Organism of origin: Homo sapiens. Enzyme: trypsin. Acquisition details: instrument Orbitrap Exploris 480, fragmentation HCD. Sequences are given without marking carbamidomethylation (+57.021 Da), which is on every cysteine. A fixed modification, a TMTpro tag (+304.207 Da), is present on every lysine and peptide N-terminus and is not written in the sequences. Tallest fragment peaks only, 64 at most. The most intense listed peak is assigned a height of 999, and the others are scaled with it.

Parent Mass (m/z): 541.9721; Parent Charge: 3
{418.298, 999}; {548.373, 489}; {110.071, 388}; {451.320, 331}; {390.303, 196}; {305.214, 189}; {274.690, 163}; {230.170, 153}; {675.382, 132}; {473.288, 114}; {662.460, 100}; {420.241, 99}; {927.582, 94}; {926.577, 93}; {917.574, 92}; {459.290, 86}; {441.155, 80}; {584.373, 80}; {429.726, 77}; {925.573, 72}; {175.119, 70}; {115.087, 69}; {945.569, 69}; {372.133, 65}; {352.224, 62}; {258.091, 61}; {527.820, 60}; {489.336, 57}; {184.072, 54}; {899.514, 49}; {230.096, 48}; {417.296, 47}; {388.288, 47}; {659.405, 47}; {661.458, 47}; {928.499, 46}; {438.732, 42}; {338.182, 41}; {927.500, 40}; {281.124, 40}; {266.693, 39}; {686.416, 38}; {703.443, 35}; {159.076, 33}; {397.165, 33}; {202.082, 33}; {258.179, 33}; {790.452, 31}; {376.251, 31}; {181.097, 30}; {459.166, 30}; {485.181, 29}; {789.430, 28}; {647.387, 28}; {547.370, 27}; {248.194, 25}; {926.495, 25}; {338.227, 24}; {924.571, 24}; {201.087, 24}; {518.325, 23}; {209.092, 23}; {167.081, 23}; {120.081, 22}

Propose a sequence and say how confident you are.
{"IPCNSAEPK": "99%"}

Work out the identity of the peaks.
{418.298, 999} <b1>; {548.373, 489} <y2>; {110.071, 388} <unassigned>; {451.320, 331} <y1>; {390.303, 196} <a1>; {305.214, 189} <whole tag>; {274.690, 163} <y2++>; {230.170, 153} <unassigned>; {675.382, 132} <b3>; {473.288, 114} <unassigned>; {662.460, 100} <unassigned>; {420.241, 99} <unassigned>; {927.582, 94} <unassigned>; {926.577, 93} <unassigned>; {917.574, 92} <unassigned>; {459.290, 86} <unassigned>; {441.155, 80} <unassigned>; {584.373, 80} <unassigned>; {429.726, 77} <unassigned>; {925.573, 72} <unassigned>; {175.119, 70} <unassigned>; {115.087, 69} <unassigned>; {945.569, 69} <unassigned>; {372.133, 65} <internal PCN>; {352.224, 62} <unassigned>; {258.091, 61} <internal PC>; {527.820, 60} <unassigned>; {489.336, 57} <unassigned>; {184.072, 54} <internal NS-H2O>; {899.514, 49} <unassigned>; {230.096, 48} <internal PC-CO>; {417.296, 47} <unassigned>; {388.288, 47} <unassigned>; {659.405, 47} <y3-H2O>; {661.458, 47} <unassigned>; {928.499, 46} <unassigned>; {438.732, 42} <unassigned>; {338.182, 41} <unassigned>; {927.500, 40} <unassigned>; {281.124, 40} <unassigned>; {266.693, 39} <unassigned>; {686.416, 38} <unassigned>; {703.443, 35} <unassigned>; {159.076, 33} <internal SA>; {397.165, 33} <unassigned>; {202.082, 33} <internal NS>; {258.179, 33} <unassigned>; {790.452, 31} <unassigned>; {376.251, 31} <unassigned>; {181.097, 30} <unassigned>; {459.166, 30} <internal PCNS>; {485.181, 29} <unassigned>; {789.430, 28} <b4>; {647.387, 28} <a3>; {547.370, 27} <unassigned>; {248.194, 25} <unassigned>; {926.495, 25} <unassigned>; {338.227, 24} <unassigned>; {924.571, 24} <unassigned>; {201.087, 24} <internal AE>; {518.325, 23} <unassigned>; {209.092, 23} <unassigned>; {167.081, 23} <unassigned>; {120.081, 22} <unassigned>

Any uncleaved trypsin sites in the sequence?
None present.

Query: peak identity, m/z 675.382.
The peak at m/z 675.382 is b3: the first 3 residues (IPC), charge 1+.

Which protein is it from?
Chromosome alignment-maintaining phosphoprotein 1 (CHAMP1, Q96JM3), residues 117 to 125.